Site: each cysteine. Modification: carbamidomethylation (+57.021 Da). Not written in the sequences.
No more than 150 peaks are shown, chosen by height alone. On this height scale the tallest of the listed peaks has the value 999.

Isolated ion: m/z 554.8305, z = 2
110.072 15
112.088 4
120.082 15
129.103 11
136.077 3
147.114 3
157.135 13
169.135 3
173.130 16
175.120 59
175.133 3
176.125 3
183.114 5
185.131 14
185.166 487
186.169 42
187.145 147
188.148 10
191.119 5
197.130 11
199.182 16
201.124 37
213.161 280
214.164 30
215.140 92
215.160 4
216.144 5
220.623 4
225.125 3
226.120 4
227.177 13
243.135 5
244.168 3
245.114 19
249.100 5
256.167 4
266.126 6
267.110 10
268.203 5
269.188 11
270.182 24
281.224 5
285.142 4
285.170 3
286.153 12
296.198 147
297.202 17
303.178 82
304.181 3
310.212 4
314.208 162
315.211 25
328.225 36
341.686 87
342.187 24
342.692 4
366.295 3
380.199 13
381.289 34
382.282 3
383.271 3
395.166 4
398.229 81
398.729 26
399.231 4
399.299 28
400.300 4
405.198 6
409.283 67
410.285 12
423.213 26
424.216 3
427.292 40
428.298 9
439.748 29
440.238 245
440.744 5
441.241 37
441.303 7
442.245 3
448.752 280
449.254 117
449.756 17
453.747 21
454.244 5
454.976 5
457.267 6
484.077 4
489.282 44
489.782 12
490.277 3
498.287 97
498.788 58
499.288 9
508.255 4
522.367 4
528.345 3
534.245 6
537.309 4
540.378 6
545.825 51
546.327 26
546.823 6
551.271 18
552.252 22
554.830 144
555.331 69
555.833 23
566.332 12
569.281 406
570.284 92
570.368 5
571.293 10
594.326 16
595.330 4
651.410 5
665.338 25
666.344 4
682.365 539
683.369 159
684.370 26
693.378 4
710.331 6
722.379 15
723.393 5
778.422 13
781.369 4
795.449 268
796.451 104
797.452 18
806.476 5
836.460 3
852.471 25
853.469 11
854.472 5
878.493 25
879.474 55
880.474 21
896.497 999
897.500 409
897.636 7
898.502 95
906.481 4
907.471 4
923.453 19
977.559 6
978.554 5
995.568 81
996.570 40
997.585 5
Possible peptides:
* IVTLIEHQR [high]
Modified residues: none
Formula: C49H85N15O14
Precursor error: +5.8 ppm
Protein's organism: Homo sapiens
Labelled peaks: immonium H 110.072 | immonium R-NH3 112.088 | internal VT-CO 173.130 | y1 175.120 | y1 13C 176.125 | internal VT-H2O 183.114 | a2 185.166 | a2 13C 186.169 | internal TL-CO 187.145 | internal TL-CO 13C 188.148 | internal TL-H2O 197.130 | internal LI-CO 199.182 | internal VT 201.124 | b2 213.161 | b2 13C 214.164 | internal TL 215.140 | internal TL 13C 216.144 | internal IE-H2O 225.125 | internal LI 227.177 | internal IE 243.135 | internal EH-H2O 249.100 | internal HQ 266.126 | internal EH 267.110 | y4^2 285.142 | y2-H2O 285.170 | y2-NH3 286.153 | b3-H2O 296.198 | b3-H2O 13C 297.202 | y2 303.178 | y2 13C 304.181 | internal TLI-H2O 310.212 | b3 314.208 | b3 13C 315.211 | internal TLI 328.225 | y5^2 341.686 | y5^2 13C 342.187 | y5^2 13C2 342.692 | internal EHQ 395.166 | y6^2 398.229 | y6^2 13C 398.729 | y6^2 13C2 399.231 | a4 399.299 | a4 13C 400.300 | b4-H2O 409.283 | b4-H2O 13C 410.285 | y3-NH3 423.213 | y3-NH3 13C 424.216 | b4 427.292 | b4 13C 428.298 | y7-H2O^2 439.748 | y3 440.238 | y3 13C 441.241 | y3 13C2 442.245 | y7^2 448.752 | y7^2 13C 449.254 | y7^2 13C2 449.756 | internal TLIE 457.267 | y8-H2O^2 489.282 | y8-H2O^2 13C 489.782 | y8^2 498.287 | y8^2 13C 498.788 | y8^2 13C2 499.288 | internal IEHQ 508.255 | b5-H2O 522.367 | b5 540.378 | precursor-H2O^2 545.825 | precursor-H2O^2 13C 546.327 | precursor-H2O^2 13C2 546.823 | y4-H2O 551.271 | y4-NH3 552.252 | precursor^2 554.830 | precursor^2 13C 555.331 | precursor^2 13C2 555.833 | y4 569.281 | y4 13C 570.284 | y4 13C2 571.293 | b6-H2O 651.410 | y5-NH3 665.338 | y5-NH3 13C 666.344 | y5 682.365 | y5 13C 683.369 | y5 13C2 684.370 | y6-NH3 778.422 | y6 795.449 | y6 13C 796.451 | y6 13C2 797.452 | b7 806.476 | y7-H2O 878.493 | y7-NH3 879.474 | y7-NH3 13C 880.474 | y7 896.497 | y7 13C 897.500 | y7 13C2 898.502 | y8-H2O 977.559 | y8-H2O 13C 978.554 | y8 995.568 | y8 13C 996.570

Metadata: The origin of the sample is Homo sapiens. Protein cleavage by trypsin. Fragmentation was carried out by HCD.